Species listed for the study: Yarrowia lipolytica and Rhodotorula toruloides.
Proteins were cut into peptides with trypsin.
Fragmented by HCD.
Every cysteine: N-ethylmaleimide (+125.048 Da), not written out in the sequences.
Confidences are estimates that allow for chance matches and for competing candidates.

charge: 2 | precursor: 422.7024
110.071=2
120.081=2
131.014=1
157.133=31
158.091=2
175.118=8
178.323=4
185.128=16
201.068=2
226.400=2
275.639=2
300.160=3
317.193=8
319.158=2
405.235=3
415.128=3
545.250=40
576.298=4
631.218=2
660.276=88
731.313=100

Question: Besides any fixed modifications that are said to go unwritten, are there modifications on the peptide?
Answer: No, there is none to report.

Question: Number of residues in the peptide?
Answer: It contains 7 residues.

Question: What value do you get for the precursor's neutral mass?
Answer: The expression (m/z − 1.00728) × 2 evaluates to 843.390 Da.

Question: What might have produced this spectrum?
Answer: IADCAAR
Assignment confidence: very strong, 99%
Could also be: nothing close

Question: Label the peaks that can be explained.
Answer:
157.13: a2
158.09: y1-NH3
175.12: y1
185.13: b2
317.19: y3
415.13: int(ADC)
545.25: y4
660.28: y5
731.31: y6

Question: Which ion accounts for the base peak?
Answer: At m/z 731.313: y6, corresponding to the last 6 residues (ADCAAR), charge 1+.

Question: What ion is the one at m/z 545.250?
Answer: The peak at m/z 545.250 is y4: the last 4 residues (CAAR), charge 1+.

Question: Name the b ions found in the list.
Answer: b2.

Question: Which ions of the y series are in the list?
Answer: y1, y3, y4, y5 and y6.